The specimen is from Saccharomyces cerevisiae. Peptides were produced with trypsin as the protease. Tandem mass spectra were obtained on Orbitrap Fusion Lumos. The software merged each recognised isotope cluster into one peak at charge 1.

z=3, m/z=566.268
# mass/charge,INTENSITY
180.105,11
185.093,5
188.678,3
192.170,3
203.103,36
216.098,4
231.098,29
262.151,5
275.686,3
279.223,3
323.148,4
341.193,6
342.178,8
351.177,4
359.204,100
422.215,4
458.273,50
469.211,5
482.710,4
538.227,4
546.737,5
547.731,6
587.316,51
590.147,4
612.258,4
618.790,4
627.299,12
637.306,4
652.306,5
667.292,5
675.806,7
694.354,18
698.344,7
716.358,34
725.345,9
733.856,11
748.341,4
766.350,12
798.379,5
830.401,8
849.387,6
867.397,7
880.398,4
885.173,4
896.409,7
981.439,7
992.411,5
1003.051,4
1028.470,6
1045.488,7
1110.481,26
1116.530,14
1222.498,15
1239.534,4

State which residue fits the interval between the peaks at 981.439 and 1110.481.
Difference 129.042, in line with glutamate (E) (residue mass 129.043).

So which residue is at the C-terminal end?
The residue is arginine (R).

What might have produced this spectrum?
TEVNHANTNEEVPSR (high)

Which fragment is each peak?
262.151 y2, 359.204 y3, 180.105 y3^2, 458.273 y4, 587.316 y5, 716.358 y6, 830.401 y7, 1045.488 y9, 1116.530 y10, 627.299 y11^2, 733.856 y13^2, 798.379 y14^2, 231.098 b2, 652.306 b6, 766.350 b7, 867.397 b8, 981.439 b9, 1110.481 b10, 1239.534 b11, 341.193 y3-H2O, 342.178 y3-NH3, 698.344 y6-H2O, 1028.470 y9-NH3, 618.790 y11-NH3^2, 675.806 y12-NH3^2, 725.345 y13-NH3^2, 748.341 b7-H2O, 849.387 b8-H2O, 482.710 b9-NH3^2, 546.737 b10-H2O^2, 1222.498 b11-NH3, 203.103 a2, 185.093 int PS, 216.098 int NT, 323.148 int NHA, 351.177 int VNH, 422.215 int VNHA

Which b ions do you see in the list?
b2, b6, b7, b8, b9, b10 and b11.